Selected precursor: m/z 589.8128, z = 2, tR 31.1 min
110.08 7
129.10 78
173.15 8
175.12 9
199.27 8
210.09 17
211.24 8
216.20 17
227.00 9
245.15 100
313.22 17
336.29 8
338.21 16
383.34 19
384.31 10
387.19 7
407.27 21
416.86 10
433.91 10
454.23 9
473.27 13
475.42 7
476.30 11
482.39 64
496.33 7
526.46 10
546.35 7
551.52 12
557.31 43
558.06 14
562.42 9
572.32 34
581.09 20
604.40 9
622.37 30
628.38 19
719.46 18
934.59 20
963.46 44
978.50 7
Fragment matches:
245.15 → y2 +PE
557.31 → y5 +PSK
628.38 → y6 +A
383.34 → y7^2 +H
433.91 → y8^2 +T
963.46 → y9 +P
482.39 → y9^2
546.35 → y10^2 +K
216.20 → b2 +SK
313.22 → b3 +P
622.37 → b6 +THA
719.46 → b7 +P
934.59 → b9 +SK
473.27 → y9-H2O^2
199.27 → b2-NH3
604.40 → b6-H2O
581.09 → precursor-H2O^2
110.08 → imm H
Proposed sequence: SKPTHAPSKPE (99%)
Elemental formula: C51H83N15O17
Calculated monoisotopic mass: 1177.6091 Da
Intensity explained: 59%
Bond coverage: 8 of 10
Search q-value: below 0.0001
Measured neutral mass: 1177.611 Da
Residues the ladder does not order: S8-K9, P10-E11

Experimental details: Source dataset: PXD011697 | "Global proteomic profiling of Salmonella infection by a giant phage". Biological source: Salmonella phage SPN3US. Sample details: material: cells; medium: M9CA medium with glucose. Peptides were generated by digestion with trypsin. Spectrometer: Orbitrap Fusion Lumos. Fragment m/z values are accurate only to about 0.5.